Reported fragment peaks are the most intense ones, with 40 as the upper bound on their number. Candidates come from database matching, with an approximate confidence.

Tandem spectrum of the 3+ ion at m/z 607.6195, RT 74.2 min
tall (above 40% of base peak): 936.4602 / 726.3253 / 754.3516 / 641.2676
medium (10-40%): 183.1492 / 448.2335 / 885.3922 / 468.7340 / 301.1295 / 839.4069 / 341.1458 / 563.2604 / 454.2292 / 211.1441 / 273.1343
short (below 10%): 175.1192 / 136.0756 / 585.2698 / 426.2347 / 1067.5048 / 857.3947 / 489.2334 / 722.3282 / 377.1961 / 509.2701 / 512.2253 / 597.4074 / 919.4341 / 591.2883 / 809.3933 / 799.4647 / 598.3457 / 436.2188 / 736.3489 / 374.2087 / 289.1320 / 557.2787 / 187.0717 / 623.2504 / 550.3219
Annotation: 175.1192 y1 +R, 377.1961 y3 +AM, 448.2335 y4 +A, 563.2604 y5 +D, 726.3253 y6 +Y, 839.4069 y7 +I, 936.4602 y8 +P, 468.7340 y8++, 1067.5048 y9 +M, 301.1295 b2 +HY, 512.2253 b5 +PGG, 641.2676 b6 +E, 754.3516 b7 +I, 885.3922 b8 +M, 289.1320 y2-NH3, 919.4341 y8-NH3, 273.1343 a2, 857.3947 a8, 183.1492 int PI-CO, 187.0717 int GE, 211.1441 int PI, 341.1458 int PGGE, 374.2087 int PIY, 454.2292 int PGGEI, 489.2334 int PIYD, 585.2698 int PGGEIM, 136.0756 Imm-Y
Potential peptides:
- HYPGGEIMPIYDAAMR (prob. 99%)
Modified residues: none; Molecular formula: C81H121N21O23S2; Calculated monoisotopic mass: 1819.8386 Da; Precursor mass error: -1.0 ppm; Bond coverage: 11 of 15; From protein: Aconitate hydratase (acnA, A0A3G8M8R7)

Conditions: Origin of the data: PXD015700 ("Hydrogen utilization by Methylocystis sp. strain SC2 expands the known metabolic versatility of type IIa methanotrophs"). The biological material was derived from Methylocystis hydrogenophila. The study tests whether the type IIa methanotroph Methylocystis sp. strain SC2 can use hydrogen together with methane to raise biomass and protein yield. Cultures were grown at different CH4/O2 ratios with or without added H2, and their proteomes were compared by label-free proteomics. Conditions of this sample: strain: SC2; material: cells. Proteolysis: trypsin. What were the spectra measured on? Q Exactive.